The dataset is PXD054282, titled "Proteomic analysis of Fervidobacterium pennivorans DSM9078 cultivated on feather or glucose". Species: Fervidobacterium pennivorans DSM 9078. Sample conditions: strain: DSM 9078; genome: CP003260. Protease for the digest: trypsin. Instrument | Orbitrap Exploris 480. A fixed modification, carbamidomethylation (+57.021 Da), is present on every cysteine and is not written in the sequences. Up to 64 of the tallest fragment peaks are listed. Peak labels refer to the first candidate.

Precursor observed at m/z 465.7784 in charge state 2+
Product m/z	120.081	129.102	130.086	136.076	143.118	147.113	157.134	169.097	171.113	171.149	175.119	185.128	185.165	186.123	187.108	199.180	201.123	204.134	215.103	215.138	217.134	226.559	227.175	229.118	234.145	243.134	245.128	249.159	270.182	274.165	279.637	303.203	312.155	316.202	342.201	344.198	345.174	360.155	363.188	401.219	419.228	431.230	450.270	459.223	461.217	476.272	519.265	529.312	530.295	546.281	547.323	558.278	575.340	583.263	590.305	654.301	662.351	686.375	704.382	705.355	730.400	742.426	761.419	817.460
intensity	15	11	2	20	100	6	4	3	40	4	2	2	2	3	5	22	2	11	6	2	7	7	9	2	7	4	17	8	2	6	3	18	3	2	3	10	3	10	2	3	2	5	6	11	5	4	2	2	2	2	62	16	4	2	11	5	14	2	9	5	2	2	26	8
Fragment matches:
- 129.102: y1-H2O+
- 130.086: y1-NH3+
- 147.113: y1+
- 199.180: a2+
- 227.175: b2+
- 234.145: y2+
- 345.174: y3-H2O+
- 363.188: y3+
- 476.272: y4+
- 575.340: y5+
- 686.375: y6-H2O+
- 704.382: y6+
- 817.460: y7+
Sequence: ILEVLESK
Estimated confidence: 90%
PTMs: none
Molecular formula: C42H75N9O14
Precursor error: -1.2 ppm
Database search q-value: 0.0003
Taxon: Fervidobacterium pennivorans
Precursor neutral mass: 929.542 Da
Order not fixed by the main ion series: none
Another precursor seems to contribute: AVVDPFVGK (2+), giving b2+ 171.113, y2+ 204.134, b3+ 270.182, y3+ 303.203, y4+ 450.270, y5+ 547.323, y6+ 662.351, y7+ 761.419